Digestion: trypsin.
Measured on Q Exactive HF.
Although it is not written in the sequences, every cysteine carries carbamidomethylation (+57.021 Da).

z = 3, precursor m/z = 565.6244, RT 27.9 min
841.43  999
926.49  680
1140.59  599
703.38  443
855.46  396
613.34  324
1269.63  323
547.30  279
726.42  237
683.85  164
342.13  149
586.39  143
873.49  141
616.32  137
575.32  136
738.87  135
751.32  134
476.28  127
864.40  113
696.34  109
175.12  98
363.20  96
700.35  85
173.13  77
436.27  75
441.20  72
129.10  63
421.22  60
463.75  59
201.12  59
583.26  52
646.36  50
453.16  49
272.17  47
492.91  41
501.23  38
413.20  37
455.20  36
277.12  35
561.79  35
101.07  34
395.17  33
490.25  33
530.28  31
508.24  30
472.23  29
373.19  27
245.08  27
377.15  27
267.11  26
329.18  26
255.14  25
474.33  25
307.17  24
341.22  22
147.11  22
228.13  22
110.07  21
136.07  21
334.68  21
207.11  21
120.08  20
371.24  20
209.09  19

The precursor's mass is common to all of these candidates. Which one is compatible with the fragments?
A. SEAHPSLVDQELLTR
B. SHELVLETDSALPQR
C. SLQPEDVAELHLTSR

Answer: C

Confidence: 0.99
Fragment annotation:
ion	m/z
imm Q	101.07
imm H	110.07
a2	173.13
y1	175.12
b2	201.12
ED internal	245.08
y5++	307.17
b3	329.18
PED internal	342.13
y3	363.20
y8++	463.75
y4	476.28
y10-H2O++	561.79
y5	613.34
y12++	683.85
y6	726.42
y13-H2O++	738.87
y7	855.46
y8	926.49
y10	1140.59
y11	1269.63